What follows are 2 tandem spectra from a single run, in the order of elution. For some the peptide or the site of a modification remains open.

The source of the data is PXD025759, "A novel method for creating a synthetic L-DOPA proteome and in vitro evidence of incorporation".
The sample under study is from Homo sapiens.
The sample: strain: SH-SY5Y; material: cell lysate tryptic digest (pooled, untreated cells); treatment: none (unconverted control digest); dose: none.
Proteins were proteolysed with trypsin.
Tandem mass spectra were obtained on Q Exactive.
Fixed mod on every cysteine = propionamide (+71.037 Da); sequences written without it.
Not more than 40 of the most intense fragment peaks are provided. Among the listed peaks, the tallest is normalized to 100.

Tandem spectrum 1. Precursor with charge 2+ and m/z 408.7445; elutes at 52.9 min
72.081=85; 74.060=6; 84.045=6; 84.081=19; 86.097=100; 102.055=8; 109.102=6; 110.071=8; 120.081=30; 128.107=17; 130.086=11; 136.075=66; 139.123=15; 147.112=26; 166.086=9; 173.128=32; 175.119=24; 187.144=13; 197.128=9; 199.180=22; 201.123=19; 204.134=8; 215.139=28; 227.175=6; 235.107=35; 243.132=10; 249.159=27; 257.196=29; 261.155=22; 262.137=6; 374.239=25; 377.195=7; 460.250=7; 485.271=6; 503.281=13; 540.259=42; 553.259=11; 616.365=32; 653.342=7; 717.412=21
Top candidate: VTLELGGK - 0.98
Precursor mass error: -1.0 ppm; Stretches of unproven order: none
Explained peaks: [(147.112, "y1"), (204.134, "y2"), (261.155, "y3"), (374.239, "y4"), (503.281, "y5"), (616.365, "y6"), (717.412, "y7"), (201.123, "b2"), (130.086, "y1-NH3"), (485.271, "y5-H2O"), (173.128, "a2"), (187.144, "internal-TL-CO"), (197.128, "internal-TL-H2O"), (215.139, "internal-TL"), (243.132, "internal-LE"), (72.081, "immonium V"), (74.060, "immonium T"), (84.045, "immonium E-H2O"), (84.081, "immonium K-NH3"), (86.097, "immonium L/I"), (102.055, "immonium E")]

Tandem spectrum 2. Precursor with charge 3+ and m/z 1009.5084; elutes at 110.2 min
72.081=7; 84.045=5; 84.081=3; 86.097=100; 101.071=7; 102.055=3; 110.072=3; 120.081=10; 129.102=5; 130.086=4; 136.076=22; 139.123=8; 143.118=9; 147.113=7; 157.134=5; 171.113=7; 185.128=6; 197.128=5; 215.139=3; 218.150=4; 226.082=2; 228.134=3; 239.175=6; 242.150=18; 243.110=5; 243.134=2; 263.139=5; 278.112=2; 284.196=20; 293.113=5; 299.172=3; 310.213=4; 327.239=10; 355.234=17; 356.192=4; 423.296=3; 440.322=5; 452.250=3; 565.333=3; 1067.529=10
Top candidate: LGLALNYSVFYYEIQNAPEQACHLAK - 0.60
Explained peaks: [(147.113, "y1"), (218.150, "y2"), (1067.529, "y9"), (171.113, "b2"), (284.196, "b3"), (355.234, "b4"), (129.102, "y1-H2O"), (130.086, "y1-NH3"), (565.333, "b6-NH3"), (143.118, "a2"), (327.239, "a4"), (157.134, "internal-LA-CO"), (185.128, "internal-LA"), (215.139, "internal-EI-CO"), (228.134, "internal-LN"), (242.150, "internal-IQ"), (243.110, "internal-QN"), (243.134, "internal-EI"), (278.112, "internal-NY"), (293.113, "internal-YE"), (299.172, "internal-ALN"), (356.192, "internal-IQN"), (72.081, "immonium V"), (84.045, "immonium E-H2O"), (84.081, "immonium K-NH3"), (86.097, "immonium L/I"), (101.071, "immonium Q"), (102.055, "immonium E"), (110.072, "immonium H"), (120.081, "immonium F"), (136.076, "immonium Y")]